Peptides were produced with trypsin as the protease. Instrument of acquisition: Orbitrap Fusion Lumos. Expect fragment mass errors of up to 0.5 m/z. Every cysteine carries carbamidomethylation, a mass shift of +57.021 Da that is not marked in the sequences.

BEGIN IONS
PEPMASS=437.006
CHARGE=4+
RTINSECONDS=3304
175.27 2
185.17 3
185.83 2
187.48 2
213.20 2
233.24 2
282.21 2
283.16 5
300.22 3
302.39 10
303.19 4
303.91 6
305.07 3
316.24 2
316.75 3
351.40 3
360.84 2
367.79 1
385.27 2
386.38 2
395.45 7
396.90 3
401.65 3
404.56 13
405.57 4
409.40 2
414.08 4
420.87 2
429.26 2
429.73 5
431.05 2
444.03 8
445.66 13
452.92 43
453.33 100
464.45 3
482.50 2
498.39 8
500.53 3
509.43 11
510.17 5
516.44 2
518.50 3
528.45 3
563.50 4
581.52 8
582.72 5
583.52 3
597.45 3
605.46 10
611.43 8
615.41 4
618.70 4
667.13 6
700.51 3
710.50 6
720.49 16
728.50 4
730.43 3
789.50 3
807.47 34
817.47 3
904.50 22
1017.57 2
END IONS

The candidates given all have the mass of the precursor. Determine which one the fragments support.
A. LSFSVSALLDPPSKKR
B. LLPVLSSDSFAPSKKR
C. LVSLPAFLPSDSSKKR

Selected: C, LVSLPAFLPSDSSKKR. Matched fragment ions of the b and y series: 8 for A, 7 for B and 23 for C.

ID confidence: very strong, 99%
Peak assignments:
m/z 175.27: y1
m/z 185.17: a2
m/z 213.20: b2
m/z 282.21: b3-H2O
m/z 300.22: b3
m/z 302.39: y8+++
m/z 404.56: y7++
m/z 452.92: y8++
m/z 509.43: y9++
m/z 563.50: b6-H2O
m/z 581.52: b6
m/z 605.46: y5
m/z 667.13: y12++
m/z 700.51: a7
m/z 710.50: b7-H2O
m/z 720.49: y6
m/z 728.50: b7
m/z 789.50: y7-H2O
m/z 807.47: y7
m/z 904.50: y8
m/z 1017.57: y9